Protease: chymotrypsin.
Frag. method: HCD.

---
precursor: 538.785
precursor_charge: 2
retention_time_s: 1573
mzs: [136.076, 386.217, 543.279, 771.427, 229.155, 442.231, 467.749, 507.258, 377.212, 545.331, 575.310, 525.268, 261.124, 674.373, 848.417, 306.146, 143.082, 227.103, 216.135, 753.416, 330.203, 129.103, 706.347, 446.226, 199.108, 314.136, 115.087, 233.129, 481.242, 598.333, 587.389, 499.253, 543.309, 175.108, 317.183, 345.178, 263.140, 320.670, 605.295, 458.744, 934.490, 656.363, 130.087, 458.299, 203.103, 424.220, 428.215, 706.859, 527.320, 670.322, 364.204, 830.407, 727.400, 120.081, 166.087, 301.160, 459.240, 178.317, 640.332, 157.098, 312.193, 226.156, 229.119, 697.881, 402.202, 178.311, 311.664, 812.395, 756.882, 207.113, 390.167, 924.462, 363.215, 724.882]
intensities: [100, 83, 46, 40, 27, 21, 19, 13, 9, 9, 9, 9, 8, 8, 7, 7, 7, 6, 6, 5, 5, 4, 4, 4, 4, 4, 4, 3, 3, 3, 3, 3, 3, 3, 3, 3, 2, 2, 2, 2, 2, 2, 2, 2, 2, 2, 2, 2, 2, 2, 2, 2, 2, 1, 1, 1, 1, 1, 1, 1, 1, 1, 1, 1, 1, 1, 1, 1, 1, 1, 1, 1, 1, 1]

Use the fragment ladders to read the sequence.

Charge 2+ and m/z 538.785 put the neutral mass of the precursor at 1075.555 Da.

y ions in order from the C-terminus, measured from water plus a proton (19.018):
y2 229.155: +210.137 = tentatively L/I + P, order unknown
y3 330.203: +101.048 = T
y4 458.299: +128.096 = K
y5 545.331: +87.032 = S
y6 674.373: +129.042 = E
y7 771.427: +97.054 = P
y8 934.490: +163.063 = Y
From the final y ion to the whole peptide (MH+): 142.07 = a mass that would fit A + A

b series, read from the N-terminus, starting from a proton (1.007):
b2 143.082: +142.075 = a mass that would fit A + A
b3 306.146: +163.064 = Y
b? 848.417: +542.271 = a stretch that the mass alone does not identify
Going from the last b ion to the whole peptide (MH+ minus water): 210.14 = tentatively L/I + P, order unknown

That gives [142.075 Da]YPESKT[210.137 Da]; these steps do not settle the rest.

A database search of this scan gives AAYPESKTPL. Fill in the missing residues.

AA accounts for the 142.075 gap (calc. 142.074).
PL accounts for the 210.137 gap (calc. 210.137).
Its calculated mass is 1075.555 Da, and the precursor gives 1075.555.

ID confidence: 99%
Annotated peaks:
115.09: a2
136.08: Y immonium
143.08: b2
199.11: int(TP)
216.14: int(SK)
227.10: int(PE)
229.16: y2
233.13: int(YP-CO)
261.12: int(YP)
306.15: b3
312.19: y3-H2O
314.14: int(PES)
317.18: int(SKT)
330.20: y3
345.18: int(ESK)
377.21: y7-H2O++
386.22: y7++
390.17: int(YPE)
442.23: int(PESK)
446.23: int(ESKT)
458.30: y4
458.74: y8-H2O++
459.24: y8-NH3++
467.75: y8++
527.32: y5-H2O
543.28: int(PESKT)
545.33: y5
640.33: int(PESKTP)
656.36: y6-H2O
674.37: y6
753.42: y7-H2O
771.43: y7
830.41: b8-H2O
848.42: b8
934.49: y8